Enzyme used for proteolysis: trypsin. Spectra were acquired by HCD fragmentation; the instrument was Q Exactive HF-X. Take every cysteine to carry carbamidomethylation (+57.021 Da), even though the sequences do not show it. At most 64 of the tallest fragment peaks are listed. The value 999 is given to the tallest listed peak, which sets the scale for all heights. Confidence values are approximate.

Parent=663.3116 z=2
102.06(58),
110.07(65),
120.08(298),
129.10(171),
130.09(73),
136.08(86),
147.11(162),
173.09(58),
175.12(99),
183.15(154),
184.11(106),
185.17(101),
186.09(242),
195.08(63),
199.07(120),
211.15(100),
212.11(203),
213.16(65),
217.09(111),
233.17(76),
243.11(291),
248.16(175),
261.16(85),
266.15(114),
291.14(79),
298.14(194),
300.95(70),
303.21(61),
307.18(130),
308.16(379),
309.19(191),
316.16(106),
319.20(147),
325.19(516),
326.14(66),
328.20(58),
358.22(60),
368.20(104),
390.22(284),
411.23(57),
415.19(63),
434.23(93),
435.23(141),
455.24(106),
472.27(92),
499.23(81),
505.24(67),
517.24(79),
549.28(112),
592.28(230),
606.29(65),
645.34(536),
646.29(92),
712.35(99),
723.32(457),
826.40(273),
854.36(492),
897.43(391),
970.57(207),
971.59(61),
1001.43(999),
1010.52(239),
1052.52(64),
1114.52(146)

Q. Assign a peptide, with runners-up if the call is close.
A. NPIFMMSDSGAR
Probability: 99%

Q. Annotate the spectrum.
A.
120.08: imm F
175.12: y1
183.15: int PI-CO
184.11: a2
195.08: b2-NH3
211.15: int PI
212.11: b2
233.17: int IF-CO
261.16: int IF
307.18: b3-H2O
308.16: b3-NH3
325.19: b3
358.22: int PIF
390.22: y4
455.24: b4-NH3
505.24: y5
592.28: y6
606.29: y11(2+)
723.32: y7
854.36: y8
1001.43: y9
1114.52: y10
Apparently also in the isolation window: ESVLANYTWSR/2 at m/z 663.34, with b2 217.09, b3 316.16, y4 549.28, y5 712.35, y6 826.40, y7 897.43, y8 1010.52